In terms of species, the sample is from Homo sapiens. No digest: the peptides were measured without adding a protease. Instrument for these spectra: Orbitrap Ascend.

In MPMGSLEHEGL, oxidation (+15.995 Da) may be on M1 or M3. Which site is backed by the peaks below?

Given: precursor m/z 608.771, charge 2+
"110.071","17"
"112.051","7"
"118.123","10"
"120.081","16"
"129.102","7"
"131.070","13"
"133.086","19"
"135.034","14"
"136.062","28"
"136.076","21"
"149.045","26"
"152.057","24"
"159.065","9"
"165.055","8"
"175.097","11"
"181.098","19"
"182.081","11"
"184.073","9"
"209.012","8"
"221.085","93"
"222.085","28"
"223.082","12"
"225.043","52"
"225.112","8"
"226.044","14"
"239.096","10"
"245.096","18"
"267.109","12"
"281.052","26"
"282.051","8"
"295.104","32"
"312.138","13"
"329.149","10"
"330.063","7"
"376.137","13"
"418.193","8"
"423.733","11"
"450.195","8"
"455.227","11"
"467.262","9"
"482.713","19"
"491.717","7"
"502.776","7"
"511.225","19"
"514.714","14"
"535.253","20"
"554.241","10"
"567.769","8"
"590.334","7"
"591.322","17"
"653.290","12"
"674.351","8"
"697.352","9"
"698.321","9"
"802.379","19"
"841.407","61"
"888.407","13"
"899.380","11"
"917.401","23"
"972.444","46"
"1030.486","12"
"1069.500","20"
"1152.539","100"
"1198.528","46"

M(ox)PMGSLEHEGL, modified at M1. For y10(2+) at 535.253, y9 at 972.444 and y10 at 1069.500, M1 gives a match and placement on M3 gives none.

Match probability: 99%
Peak annotations:
| m/z | ion |
|---|---|
| 841.407 | y8 |
| 972.444 | y9 |
| 535.253 | y10(2+) |
| 1069.500 | y10 |
| 181.098 | b2-CH4SO |
| 245.096 | b2 |
| 110.071 | imm. H |
| 514.714 | b9(2+) |
| 376.137 | b3 |
| 312.138 | b3-CH4SO |
| 899.380 | b8 |
| 455.227 | y4 |
| 697.352 | y6 |
| 698.321 | b7-CH4SO |
| 450.195 | b8(2+) |